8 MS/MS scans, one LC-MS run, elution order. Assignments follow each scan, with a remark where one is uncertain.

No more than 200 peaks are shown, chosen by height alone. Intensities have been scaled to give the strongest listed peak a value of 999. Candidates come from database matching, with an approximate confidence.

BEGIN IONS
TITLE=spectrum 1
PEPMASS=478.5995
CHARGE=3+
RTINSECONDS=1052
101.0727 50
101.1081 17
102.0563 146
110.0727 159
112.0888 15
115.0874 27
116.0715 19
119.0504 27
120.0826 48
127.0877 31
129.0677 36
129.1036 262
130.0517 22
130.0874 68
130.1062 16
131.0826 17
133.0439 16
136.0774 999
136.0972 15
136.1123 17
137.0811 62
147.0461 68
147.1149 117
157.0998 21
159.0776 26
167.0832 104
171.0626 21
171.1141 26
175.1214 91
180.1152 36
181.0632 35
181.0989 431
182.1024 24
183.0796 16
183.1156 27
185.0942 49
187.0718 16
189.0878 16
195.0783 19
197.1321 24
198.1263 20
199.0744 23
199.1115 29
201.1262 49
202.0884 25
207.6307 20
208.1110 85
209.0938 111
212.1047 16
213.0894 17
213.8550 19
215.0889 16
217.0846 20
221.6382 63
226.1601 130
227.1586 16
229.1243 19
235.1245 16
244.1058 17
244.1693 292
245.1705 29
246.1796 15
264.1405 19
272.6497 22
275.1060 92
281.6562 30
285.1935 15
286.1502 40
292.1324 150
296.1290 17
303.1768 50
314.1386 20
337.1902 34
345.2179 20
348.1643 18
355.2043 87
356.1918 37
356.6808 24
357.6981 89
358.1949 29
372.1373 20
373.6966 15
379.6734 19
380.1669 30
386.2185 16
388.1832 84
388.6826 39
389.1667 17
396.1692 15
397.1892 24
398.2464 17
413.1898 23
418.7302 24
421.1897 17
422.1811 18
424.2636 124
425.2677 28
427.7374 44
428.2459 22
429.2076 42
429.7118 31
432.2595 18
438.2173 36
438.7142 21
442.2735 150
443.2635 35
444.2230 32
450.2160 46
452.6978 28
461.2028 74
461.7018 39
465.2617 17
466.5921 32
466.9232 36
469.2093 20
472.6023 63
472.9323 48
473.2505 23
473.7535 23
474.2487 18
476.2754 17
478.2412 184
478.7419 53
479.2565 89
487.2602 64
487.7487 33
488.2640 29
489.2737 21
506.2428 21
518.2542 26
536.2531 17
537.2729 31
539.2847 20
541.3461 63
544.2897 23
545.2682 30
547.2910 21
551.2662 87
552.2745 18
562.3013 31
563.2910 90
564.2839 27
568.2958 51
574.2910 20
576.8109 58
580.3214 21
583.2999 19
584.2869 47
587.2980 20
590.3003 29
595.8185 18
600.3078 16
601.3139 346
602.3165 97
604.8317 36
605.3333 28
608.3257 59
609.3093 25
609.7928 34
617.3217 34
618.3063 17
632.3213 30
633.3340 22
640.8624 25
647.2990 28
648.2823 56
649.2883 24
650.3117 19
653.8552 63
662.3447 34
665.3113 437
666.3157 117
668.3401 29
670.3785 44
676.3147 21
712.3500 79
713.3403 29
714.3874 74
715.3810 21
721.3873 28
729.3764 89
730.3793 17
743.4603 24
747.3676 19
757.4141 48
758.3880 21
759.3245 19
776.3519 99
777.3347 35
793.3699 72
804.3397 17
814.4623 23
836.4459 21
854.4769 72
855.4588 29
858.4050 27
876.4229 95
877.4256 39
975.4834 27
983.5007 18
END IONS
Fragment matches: nothing assigned
Peptide call: no confident match

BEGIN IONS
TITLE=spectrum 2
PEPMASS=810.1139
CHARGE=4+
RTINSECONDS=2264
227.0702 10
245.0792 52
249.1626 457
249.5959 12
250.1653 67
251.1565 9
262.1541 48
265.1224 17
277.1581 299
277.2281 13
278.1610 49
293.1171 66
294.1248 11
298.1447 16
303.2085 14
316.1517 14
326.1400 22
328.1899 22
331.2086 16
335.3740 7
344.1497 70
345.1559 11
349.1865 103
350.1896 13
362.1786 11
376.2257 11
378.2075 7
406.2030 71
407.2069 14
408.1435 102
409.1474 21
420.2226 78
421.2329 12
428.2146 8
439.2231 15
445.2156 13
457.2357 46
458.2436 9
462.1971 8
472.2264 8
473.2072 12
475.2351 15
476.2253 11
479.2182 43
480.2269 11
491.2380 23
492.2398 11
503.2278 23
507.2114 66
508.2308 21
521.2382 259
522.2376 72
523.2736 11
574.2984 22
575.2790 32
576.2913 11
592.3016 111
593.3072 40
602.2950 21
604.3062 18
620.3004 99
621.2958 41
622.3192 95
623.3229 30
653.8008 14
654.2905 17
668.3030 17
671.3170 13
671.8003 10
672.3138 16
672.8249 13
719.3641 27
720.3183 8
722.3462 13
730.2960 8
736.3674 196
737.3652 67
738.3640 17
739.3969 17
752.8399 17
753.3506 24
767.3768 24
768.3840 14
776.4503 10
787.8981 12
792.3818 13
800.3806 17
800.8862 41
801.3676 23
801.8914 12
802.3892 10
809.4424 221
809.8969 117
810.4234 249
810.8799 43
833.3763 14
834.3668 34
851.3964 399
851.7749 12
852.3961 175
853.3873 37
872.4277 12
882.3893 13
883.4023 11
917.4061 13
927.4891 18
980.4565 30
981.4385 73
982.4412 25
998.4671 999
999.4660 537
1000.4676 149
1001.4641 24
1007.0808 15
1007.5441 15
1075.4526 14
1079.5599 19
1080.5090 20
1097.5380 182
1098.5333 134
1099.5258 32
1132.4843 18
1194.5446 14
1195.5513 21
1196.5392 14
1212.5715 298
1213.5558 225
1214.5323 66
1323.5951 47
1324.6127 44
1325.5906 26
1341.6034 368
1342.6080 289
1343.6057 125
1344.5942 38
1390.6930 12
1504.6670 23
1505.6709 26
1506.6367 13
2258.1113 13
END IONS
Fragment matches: nothing assigned
Peptide call: no confident match

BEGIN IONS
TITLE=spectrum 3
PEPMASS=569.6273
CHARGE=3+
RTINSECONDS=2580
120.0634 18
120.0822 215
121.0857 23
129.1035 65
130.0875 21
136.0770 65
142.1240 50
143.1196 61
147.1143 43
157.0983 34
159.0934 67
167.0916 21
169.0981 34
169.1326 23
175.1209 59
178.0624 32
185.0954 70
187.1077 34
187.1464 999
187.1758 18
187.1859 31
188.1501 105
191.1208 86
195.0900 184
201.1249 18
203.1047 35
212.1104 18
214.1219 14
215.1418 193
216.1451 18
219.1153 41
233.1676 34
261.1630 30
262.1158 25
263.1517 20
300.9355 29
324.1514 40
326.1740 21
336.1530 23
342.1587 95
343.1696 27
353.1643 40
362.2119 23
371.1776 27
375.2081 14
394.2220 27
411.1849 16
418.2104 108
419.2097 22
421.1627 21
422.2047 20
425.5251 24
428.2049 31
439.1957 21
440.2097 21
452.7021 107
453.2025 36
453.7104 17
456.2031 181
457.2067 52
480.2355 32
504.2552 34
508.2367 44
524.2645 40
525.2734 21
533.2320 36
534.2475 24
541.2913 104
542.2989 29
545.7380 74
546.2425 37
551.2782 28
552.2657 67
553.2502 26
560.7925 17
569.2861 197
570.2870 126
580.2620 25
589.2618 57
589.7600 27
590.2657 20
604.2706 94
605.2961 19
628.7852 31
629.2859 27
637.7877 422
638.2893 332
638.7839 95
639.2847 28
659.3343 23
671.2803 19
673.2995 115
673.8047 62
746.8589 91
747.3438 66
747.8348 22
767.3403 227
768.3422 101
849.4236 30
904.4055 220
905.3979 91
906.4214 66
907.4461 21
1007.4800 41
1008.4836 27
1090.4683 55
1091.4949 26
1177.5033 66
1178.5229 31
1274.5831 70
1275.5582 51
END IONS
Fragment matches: nothing assigned
Peptide call: none found

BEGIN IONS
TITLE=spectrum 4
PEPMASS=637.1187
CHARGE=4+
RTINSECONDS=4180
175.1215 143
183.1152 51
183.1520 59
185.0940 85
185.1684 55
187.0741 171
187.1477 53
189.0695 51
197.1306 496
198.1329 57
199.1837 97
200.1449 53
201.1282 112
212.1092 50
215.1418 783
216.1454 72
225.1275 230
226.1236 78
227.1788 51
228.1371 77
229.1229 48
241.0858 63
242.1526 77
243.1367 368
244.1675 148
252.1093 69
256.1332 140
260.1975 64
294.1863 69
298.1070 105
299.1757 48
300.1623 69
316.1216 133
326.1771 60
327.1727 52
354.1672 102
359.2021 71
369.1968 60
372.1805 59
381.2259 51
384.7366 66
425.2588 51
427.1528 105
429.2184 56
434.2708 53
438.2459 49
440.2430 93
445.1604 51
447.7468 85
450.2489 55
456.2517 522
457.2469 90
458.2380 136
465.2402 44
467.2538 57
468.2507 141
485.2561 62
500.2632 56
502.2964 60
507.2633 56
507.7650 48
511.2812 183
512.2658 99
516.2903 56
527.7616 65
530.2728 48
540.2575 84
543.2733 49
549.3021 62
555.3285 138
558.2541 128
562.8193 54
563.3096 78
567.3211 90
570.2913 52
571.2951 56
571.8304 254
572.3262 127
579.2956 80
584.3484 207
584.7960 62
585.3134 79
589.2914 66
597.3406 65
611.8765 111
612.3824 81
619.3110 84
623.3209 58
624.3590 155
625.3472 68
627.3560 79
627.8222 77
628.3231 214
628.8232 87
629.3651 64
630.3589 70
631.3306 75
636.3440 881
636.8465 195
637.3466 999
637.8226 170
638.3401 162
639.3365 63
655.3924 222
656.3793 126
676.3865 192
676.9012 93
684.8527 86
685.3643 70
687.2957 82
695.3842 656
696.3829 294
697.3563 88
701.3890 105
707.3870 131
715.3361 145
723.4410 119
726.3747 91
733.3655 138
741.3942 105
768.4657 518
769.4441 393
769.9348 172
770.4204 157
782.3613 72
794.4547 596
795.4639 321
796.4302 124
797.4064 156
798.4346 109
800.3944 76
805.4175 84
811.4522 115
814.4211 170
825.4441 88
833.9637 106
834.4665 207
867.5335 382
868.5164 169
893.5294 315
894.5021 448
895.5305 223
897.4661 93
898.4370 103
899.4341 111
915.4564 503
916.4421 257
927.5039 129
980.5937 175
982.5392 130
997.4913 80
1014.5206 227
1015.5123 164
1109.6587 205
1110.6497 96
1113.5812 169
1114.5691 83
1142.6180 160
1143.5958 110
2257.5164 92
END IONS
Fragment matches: nothing assigned
Peptide call: unknown

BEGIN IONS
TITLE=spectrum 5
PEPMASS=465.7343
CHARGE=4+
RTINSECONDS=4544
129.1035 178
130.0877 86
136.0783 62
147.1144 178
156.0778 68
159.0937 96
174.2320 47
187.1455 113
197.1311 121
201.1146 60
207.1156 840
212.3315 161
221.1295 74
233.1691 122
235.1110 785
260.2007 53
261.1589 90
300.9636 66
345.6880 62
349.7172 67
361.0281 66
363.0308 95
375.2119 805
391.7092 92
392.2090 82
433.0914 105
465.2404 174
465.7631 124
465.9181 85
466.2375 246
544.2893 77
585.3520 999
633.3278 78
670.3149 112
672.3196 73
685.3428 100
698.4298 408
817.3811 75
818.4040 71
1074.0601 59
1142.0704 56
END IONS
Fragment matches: nothing assigned
Peptide call: no confident match

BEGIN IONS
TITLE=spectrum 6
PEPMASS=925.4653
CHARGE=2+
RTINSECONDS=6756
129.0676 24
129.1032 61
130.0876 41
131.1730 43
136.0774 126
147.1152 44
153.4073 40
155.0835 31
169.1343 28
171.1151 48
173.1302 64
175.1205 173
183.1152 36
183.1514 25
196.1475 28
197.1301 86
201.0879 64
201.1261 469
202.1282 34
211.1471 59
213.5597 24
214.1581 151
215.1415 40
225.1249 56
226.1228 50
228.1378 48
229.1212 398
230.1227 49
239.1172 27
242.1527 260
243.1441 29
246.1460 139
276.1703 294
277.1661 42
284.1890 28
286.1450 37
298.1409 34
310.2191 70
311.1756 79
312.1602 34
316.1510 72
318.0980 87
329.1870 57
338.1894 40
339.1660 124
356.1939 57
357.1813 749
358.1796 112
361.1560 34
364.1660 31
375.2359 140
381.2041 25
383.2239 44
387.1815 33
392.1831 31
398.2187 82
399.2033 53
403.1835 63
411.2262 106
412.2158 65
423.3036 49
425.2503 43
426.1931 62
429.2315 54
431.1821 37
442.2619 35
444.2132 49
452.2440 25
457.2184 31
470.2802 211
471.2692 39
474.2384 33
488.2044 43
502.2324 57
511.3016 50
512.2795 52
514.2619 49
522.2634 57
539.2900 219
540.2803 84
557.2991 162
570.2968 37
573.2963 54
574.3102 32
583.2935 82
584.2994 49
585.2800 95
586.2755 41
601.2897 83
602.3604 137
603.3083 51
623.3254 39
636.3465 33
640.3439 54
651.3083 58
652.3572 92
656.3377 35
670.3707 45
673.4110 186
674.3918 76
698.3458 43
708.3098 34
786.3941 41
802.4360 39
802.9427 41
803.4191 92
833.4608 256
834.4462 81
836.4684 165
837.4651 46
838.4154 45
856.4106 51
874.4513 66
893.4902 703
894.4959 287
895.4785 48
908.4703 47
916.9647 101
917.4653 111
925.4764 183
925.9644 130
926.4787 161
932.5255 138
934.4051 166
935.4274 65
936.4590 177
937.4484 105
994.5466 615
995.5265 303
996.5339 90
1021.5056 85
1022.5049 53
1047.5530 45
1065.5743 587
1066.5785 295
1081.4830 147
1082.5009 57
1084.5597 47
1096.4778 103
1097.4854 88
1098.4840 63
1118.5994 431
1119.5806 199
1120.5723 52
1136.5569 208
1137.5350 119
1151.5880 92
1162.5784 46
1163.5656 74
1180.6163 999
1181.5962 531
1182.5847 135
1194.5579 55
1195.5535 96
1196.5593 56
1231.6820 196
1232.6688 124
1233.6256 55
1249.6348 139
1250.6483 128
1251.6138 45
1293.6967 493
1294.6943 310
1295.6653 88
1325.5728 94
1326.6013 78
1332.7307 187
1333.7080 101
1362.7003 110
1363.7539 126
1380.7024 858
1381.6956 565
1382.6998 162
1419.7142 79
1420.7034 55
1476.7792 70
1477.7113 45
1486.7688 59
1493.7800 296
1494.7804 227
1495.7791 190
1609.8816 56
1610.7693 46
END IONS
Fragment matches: nothing assigned
Peptide call: unassigned

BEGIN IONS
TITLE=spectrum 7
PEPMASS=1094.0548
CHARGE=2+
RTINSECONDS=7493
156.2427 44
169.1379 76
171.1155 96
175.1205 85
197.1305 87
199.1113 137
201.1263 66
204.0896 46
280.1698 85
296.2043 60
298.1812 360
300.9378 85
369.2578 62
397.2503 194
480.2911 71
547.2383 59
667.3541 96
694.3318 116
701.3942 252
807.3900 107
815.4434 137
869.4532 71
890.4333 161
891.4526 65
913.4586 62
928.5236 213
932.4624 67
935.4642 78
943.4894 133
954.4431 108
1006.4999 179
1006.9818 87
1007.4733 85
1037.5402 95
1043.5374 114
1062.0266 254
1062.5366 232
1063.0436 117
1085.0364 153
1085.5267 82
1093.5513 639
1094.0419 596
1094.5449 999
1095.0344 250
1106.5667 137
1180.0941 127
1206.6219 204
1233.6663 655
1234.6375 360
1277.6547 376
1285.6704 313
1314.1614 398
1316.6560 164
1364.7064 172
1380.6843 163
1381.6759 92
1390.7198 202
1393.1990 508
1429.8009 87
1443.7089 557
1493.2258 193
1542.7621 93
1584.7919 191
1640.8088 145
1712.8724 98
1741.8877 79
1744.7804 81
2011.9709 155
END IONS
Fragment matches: nothing assigned
Peptide call: no peptide assigned

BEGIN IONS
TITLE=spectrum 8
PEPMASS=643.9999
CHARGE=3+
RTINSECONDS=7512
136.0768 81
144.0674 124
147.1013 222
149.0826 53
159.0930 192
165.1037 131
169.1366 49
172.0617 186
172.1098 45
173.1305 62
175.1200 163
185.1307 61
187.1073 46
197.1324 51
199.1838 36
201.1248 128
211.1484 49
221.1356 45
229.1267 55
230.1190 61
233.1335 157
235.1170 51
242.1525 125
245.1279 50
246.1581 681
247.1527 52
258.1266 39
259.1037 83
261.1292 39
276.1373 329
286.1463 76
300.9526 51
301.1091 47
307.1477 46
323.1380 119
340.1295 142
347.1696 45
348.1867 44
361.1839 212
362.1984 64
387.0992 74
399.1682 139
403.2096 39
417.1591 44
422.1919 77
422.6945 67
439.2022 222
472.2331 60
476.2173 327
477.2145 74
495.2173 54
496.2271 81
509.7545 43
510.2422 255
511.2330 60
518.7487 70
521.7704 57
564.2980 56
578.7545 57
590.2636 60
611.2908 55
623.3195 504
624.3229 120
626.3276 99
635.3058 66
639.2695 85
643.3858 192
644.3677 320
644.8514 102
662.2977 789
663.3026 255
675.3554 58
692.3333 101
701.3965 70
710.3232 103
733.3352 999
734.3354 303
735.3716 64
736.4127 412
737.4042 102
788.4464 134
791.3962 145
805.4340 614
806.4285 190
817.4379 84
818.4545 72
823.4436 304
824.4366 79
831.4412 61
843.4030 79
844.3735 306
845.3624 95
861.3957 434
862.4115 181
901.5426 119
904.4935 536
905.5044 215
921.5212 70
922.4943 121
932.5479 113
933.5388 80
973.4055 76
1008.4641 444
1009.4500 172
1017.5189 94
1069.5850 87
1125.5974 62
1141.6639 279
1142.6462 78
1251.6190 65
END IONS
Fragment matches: nothing assigned
Peptide call: unknown

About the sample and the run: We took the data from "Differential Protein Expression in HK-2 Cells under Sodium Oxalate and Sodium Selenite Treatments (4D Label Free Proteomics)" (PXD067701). Sample origin: Homo sapiens. Recorded for this sample: strain: HK-2; material: cells; treatment: sodium oxalate. The peptides come from proteins digested with trypsin. These are HCD spectra acquired on Q Exactive.